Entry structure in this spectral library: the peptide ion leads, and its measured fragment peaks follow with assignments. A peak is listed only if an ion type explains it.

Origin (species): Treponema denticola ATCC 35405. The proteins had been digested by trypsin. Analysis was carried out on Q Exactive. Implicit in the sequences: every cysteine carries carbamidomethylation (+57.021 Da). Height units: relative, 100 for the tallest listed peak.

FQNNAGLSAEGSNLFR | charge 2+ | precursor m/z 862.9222
{120.081, 100} "imm(F)"|{980.478, 73} "y9"|{1150.584, 71} "y11"|{693.368, 39} "y6"|{276.134, 32} "b2"|
{1221.621, 31} "y12"|{1449.705, 31} "y14"|{175.119, 29} "y1"|{893.447, 28} "y8"|{822.411, 24} "y7"|
{1093.563, 19} "y10"|{1335.669, 18} "y13"|{259.108, 17} "b2-NH3"|{229.093, 14} "NN internal"|{300.130, 12} "NNA internal"|
{1432.691, 12} "y14-NH3"|{186.088, 9} "NA internal"|{487.191, 9} "b4-NH3"|{243.109, 8} "QN internal"|{322.188, 8} "y2"
Probability: 99%

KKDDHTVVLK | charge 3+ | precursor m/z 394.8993
{129.102, 100} "b2^2"|{130.086, 58} "y1-NH3"|{147.113, 52} "y1"|{260.197, 26} "y2"|{201.123, 13} "TV internal"|
{354.670, 13} "b6-NH3^2"|{173.128, 12} "TV-CO internal"|{496.213, 12} "KDDH internal"|{403.712, 10} "b7-H2O^2"|{300.191, 8} "TVV internal"|
{359.265, 8} "y3"|{199.144, 7} "VV internal"|{559.383, 7} "y5"|{304.146, 7} "b5-NH3^2"|{458.334, 7} "y4"|
{412.717, 7} "b7^2"|{354.178, 7} "b6-H2O^2"|{239.114, 4} "HT internal"|{368.120, 4} "DDH internal"
Probability: 99%